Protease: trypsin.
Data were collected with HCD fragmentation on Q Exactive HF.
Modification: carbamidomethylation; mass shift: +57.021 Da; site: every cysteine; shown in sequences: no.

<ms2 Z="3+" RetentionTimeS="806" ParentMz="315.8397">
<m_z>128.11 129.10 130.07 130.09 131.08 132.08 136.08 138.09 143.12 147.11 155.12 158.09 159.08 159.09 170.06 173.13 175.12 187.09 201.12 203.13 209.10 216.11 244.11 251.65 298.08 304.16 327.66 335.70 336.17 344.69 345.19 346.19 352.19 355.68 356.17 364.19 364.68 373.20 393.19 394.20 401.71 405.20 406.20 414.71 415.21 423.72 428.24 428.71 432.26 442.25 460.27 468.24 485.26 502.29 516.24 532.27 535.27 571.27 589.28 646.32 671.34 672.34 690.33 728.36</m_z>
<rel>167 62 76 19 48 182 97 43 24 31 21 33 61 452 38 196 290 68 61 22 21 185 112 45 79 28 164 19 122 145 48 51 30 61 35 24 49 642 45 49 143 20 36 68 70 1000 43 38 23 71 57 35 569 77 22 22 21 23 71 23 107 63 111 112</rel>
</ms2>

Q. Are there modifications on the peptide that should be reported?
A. No.

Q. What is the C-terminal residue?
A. Arginine, written R.

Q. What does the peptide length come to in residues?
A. It has 8 residues.

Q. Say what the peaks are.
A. [(175.12, "y(1) +R"), (502.29, "y(4) +GNR"), (251.65, "y(4)²⁺"), (344.69, "y(5)²⁺ +W"), (373.20, "y(6)²⁺ +G"), (423.72, "y(7)²⁺ +T"), (201.12, "b(2) +VT"), (158.09, "y(1)-NH3"), (428.24, "y(3)-NH3"), (485.26, "y(4)-NH3"), (671.34, "y(5)-NH3"), (336.17, "y(5)-NH3²⁺"), (728.36, "y(6)-NH3"), (364.68, "y(6)-NH3²⁺"), (414.71, "y(7)-H2O²⁺"), (173.13, "a(2)"), (131.08, "internal-TG-CO"), (159.08, "internal-TG"), (216.11, "internal-GW-CO"), (244.11, "internal-GW"), (159.09, "imm(W)"), (415.21, "y(7)-H2O²⁺+i")]

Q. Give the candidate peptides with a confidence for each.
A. VTGWGNRR, 0.99

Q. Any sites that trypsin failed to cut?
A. 1 (after R7).

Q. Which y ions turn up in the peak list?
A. y1, y4, y5, y6 and y7.

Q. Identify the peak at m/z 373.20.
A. The ion at m/z 373.20 is y(6)²⁺, corresponding to the last 6 residues (GWGNRR), charge 2+.

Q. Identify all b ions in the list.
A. b2.